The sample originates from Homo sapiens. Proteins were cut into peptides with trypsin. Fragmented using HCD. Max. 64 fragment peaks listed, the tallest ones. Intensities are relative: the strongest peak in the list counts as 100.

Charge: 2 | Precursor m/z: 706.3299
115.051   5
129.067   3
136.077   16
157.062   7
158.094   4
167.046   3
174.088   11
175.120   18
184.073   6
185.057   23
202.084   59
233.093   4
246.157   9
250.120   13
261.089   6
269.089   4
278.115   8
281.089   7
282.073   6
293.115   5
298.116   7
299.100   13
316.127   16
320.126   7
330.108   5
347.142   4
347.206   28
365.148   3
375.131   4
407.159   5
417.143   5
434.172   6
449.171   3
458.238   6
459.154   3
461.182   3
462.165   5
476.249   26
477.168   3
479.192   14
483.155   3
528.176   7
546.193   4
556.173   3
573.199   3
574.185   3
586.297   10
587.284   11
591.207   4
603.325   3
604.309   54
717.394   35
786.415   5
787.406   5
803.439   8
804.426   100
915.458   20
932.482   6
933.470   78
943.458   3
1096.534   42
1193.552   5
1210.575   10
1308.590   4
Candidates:
1. NSNYESIQQ[+0.9840]TAR, very strong
Mods: deamidation on Q9
Elemental formula: C57H90N18O24
Theoretical neutral mass: 1410.6375 Da
Error: +5.5 ppm
Intensity explained: 84%
Backbone bonds with an ion: 10 of 11
From protein: Protein phosphatase PTC7 homolog (PPTC7, Q8NI37)
Residues: 243-254
Neutral mass: 1410.645 Da
Peak assignments: Y immonium 136.077 | y1-NH3 158.094 | a2 174.088 | y1 175.120 | b2-H2O 184.073 | b2-NH3 185.057 | b2 202.084 | y2 246.157 | int(NY-CO) 250.120 | int(NY) 278.115 | int(YE) 293.115 | b3-H2O 298.116 | b3-NH3 299.100 | b3 316.127 | y3 347.206 | int(SNY) 365.148 | int(NYE) 407.159 | y4-H2O 458.238 | b4-H2O 461.182 | b4-NH3 462.165 | y4 476.249 | b4 479.192 | y5-H2O 586.297 | y5-NH3 587.284 | b5-NH3 591.207 | y5 604.309 | y6 717.394 | y7-H2O 786.415 | y7-NH3 787.406 | y7 804.426 | y8-H2O 915.458 | y8 933.470 | y9 1096.534 | y10-NH3 1193.552 | y10 1210.575